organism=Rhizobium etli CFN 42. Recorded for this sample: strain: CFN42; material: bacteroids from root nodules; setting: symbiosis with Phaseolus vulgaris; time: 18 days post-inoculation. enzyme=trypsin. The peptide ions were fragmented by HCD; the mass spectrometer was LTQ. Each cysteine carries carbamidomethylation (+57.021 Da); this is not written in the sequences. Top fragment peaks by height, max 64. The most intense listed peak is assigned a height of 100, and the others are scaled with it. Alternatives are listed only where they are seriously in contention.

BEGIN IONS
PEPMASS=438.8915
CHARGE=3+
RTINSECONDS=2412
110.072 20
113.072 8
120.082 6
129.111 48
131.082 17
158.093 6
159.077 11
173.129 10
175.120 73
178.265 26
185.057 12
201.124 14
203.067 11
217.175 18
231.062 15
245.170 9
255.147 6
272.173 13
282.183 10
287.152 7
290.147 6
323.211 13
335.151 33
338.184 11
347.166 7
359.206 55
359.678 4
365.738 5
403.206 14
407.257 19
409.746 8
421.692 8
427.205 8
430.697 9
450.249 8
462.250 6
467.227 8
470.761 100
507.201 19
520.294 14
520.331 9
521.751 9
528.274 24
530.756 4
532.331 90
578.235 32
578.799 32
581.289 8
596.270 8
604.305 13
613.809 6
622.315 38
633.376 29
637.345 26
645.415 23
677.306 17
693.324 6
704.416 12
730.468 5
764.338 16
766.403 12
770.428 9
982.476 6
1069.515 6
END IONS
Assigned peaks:
y(7)(2+)	470.761
y(1)	175.120
y(10)(2+)	622.315
y(9)(2+)	578.799
y(5)	637.345
y(8)(2+)	528.274
immonium H	110.072
a(2)	131.082
b(2)	159.077
y(3)	427.205
y(7)-NH3(2+)	462.250
immonium F	120.082
y(1)-NH3	158.093
y(2)	290.147
Best match: ASTN[Deamidated]FRPLHDR - 0.99
Modified residues: deamidation on N4; Calculated mass: 1313.6476 Da; Error: +3.8 ppm; Explained intensity: 33%; Backbone bonds with an ion: 8 of 10